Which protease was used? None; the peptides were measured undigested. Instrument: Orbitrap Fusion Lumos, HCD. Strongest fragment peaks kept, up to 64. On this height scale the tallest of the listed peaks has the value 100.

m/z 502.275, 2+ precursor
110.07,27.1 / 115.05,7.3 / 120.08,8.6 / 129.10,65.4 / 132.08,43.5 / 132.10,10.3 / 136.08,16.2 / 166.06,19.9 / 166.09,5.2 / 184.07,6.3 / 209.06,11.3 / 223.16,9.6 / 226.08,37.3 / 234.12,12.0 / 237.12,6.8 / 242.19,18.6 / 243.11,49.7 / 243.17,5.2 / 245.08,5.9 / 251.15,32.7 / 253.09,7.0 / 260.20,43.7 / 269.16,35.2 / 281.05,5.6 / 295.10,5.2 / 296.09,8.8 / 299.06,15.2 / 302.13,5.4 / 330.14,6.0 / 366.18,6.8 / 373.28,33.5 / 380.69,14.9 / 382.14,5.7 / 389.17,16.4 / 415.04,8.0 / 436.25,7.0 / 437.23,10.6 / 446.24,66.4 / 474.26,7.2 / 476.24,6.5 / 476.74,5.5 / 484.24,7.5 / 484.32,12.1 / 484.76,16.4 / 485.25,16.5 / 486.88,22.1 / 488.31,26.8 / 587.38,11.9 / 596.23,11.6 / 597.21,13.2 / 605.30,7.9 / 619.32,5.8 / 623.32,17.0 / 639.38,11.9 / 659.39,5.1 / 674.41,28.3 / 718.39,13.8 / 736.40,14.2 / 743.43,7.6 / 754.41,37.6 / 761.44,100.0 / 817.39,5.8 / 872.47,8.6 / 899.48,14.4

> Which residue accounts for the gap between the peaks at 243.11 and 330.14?
That is a gap of 87.03, so it matches serine (S) (residue mass 87.03).

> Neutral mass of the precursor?
Neutral mass: 1002.535 Da; formula: (m/z − 1.00728) × 2.

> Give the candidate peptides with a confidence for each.
- NQSSVDLKL (confidence 99%)

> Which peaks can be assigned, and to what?
m/z 132.10: y1
m/z 226.08: b2-NH3
m/z 242.19: y2-H2O
m/z 243.11: b2
m/z 243.17: y2-NH3
m/z 260.20: y2
m/z 302.13: int(SVD)
m/z 330.14: b3
m/z 373.28: y3
m/z 389.17: int(SSVD)
m/z 436.25: y8-H2O²⁺
m/z 488.31: y4
m/z 587.38: y5
m/z 674.41: y6
m/z 743.43: y7-H2O
m/z 761.44: y7
m/z 872.47: y8-NH3
Likely co-fragmented peptide: IHDGLTVHL, 2+, precursor 502.78. Ions: b2 251.15, y2 269.16, b3 366.18, y6 639.38, b7 736.40, y7 754.41